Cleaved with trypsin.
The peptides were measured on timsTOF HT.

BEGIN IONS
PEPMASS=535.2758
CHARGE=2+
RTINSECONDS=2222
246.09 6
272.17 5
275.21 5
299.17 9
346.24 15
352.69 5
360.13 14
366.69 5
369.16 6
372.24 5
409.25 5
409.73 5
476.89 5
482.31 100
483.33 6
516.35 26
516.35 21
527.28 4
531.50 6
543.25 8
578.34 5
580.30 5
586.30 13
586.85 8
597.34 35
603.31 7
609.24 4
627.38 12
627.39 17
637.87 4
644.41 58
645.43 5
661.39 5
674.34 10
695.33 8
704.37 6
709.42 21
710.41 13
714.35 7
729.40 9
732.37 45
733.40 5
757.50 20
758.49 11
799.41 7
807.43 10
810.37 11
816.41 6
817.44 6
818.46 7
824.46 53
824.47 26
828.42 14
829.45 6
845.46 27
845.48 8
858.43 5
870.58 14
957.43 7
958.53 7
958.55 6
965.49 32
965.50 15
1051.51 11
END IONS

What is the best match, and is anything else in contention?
{"NMNIDPLPR": "very high"}

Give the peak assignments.
246.09 (b2), 272.17 (y2), 299.17 (y5++), 360.13 (b3), 482.31 (y4), 580.30 (y5-NH3), 597.34 (y5), 710.41 (y6), 807.43 (y7-NH3), 824.46 (y7)
Likely also present: GKVFGNELLQGIAKK [z=3] - 275.21 (y2), 346.24 (y3), 516.35 (y5), 644.41 (y6), 870.58 (y8), 958.53 (b9)